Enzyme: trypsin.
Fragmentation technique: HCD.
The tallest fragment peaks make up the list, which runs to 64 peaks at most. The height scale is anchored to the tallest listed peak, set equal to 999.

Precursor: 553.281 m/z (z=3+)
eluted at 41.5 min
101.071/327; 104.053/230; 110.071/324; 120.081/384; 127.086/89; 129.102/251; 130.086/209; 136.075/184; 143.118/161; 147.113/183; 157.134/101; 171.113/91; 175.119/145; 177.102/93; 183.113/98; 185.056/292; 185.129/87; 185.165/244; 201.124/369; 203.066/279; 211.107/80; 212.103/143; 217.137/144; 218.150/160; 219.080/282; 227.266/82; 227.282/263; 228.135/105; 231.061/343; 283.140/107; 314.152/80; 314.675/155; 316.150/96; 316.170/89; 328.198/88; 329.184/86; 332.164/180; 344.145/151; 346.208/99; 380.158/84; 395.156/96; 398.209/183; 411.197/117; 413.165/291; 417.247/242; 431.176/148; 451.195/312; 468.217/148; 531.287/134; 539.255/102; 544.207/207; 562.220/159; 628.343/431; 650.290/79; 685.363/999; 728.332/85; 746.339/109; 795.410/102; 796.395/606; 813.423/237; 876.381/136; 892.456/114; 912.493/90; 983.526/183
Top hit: DDLSMIAVQGPNAQAK
Probability correct: 99%
Molecular formula: C69H116N20O25S | Calculated mass: 1656.8141 Da | Intensity explained: 69% | Bond coverage: 14 of 15 | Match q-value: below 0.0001 | Precursor neutral mass: 1656.821 Da
Peak annotations: imm. Q = 101.071; imm. M = 104.053; y1-H2O = 129.102; y1-NH3 = 130.086; int. AV-CO = 143.118; y1 = 147.113; int. IA-CO = 157.134; int. AV = 171.113; int. IA = 185.129; y2-NH3 = 201.124; a2 = 203.066; int. PN = 212.103; y2 = 218.150; int. SM = 219.080; int. VQ = 228.135; b2 = 231.061; int. QGP = 283.140; int. LSM-H2O = 314.152; y6++ = 314.675; a3 = 316.150; int. MIA = 316.170; y3-H2O = 328.198; y3-NH3 = 329.184; int. LSM = 332.164; b3 = 344.145; y3 = 346.208; int. PNAQ = 411.197; b4-H2O = 413.165; y4 = 417.247; b4 = 431.176; y5 = 531.287; b5-H2O = 544.207; b5 = 562.220; y6 = 628.343; y7 = 685.363; b7-H2O = 728.332; b7 = 746.339; y8-NH3 = 796.395; y8 = 813.423; y9 = 912.493; y10 = 983.526